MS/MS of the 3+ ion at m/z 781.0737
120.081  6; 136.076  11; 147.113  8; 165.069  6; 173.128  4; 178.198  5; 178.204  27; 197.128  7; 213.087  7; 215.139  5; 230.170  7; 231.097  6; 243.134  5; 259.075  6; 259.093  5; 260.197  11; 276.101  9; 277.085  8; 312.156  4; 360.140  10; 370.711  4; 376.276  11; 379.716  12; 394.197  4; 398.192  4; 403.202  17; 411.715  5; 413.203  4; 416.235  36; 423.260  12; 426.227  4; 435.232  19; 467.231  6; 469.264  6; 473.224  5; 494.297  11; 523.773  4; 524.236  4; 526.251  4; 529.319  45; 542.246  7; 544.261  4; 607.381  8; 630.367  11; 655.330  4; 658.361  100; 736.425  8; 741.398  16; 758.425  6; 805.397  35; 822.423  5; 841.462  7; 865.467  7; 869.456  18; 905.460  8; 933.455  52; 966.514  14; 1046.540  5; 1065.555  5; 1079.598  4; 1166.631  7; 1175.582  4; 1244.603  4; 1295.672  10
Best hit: VC[+57.0215]DQVFALIENLTHQIRER [very low]
Assignments:
933.455 → b8
1046.540 → b9
1175.582 → b10
905.460 → a8
120.081 → imm(F)

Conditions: In terms of species, the sample is from Mus musculus. Proteins were digested with trypsin. The fragmentation method was HCD, and the measurements were made on Orbitrap Fusion Lumos.